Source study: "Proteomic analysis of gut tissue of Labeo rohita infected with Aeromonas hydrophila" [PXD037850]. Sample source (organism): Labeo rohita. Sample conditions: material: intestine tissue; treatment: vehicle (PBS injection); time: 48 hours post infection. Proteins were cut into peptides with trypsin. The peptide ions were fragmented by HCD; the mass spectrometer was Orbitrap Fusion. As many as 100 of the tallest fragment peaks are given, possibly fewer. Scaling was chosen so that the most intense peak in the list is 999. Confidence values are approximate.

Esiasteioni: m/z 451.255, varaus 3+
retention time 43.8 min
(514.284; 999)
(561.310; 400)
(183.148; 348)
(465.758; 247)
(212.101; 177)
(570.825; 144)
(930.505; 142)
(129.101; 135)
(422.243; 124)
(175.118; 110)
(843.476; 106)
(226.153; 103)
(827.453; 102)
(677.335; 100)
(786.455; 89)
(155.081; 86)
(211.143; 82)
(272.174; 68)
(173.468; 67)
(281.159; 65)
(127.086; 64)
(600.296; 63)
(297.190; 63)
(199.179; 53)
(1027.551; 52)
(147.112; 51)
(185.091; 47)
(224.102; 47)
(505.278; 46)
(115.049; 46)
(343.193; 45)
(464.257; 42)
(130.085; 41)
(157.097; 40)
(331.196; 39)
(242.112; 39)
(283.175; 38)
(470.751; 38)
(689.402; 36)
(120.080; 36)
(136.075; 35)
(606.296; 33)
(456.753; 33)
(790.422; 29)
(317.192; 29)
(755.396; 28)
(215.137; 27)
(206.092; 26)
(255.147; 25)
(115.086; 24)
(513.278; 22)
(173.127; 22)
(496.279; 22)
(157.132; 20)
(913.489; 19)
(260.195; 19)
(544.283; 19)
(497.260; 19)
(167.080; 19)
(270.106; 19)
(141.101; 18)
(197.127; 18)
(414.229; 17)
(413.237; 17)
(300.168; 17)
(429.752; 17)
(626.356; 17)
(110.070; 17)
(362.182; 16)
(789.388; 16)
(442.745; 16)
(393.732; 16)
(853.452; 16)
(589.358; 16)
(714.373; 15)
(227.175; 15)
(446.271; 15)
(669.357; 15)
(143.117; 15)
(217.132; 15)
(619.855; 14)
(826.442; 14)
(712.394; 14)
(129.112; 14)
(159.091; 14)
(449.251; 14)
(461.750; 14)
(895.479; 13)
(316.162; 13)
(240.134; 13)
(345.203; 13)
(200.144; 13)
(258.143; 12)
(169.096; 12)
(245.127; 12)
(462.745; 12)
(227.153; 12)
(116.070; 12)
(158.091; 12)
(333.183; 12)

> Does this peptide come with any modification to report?
Nope.

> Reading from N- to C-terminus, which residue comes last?
R (arginine).

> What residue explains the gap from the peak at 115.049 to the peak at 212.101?
The residue matching the gap of 97.052 is proline (P), residue mass 97.053.

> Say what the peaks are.
- b2, 115.049
- imm(F), 120.080
- internal GP-CO, 127.086
- imm(R), 129.112
- internal GP, 155.081
- internal PS-CO, 157.097
- y1-NH3, 158.091
- internal PS-H2O, 167.080
- y1, 175.118
- internal PL-CO, 183.148
- internal PS, 185.091
- internal PL, 211.143
- b3, 212.101
- internal PF-CO, 217.132
- internal PSG-H2O, 224.102
- internal PK, 226.153
- internal PSG, 242.112
- internal PF, 245.127
- y5++, 281.159
- internal GPK, 283.175
- y3-NH3, 300.168
- internal PFA, 316.162
- y3, 317.192
- y6++, 345.203
- y7++, 393.732
- y12+++, 413.237
- y9-H2O++, 456.753
- y4, 464.257
- y9++, 465.758
- y10-H2O++, 505.278
- y10++, 514.284
- y5-NH3, 544.283
- y5, 561.310
- y11++, 570.825
- y6, 689.402
- y7, 786.455
- y8-NH3, 826.442
- y8, 843.476
- y9-NH3, 913.489
- y9, 930.505
- y10, 1027.551

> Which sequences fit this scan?
GGPLPSGPKPFAAR
Reliability: near certain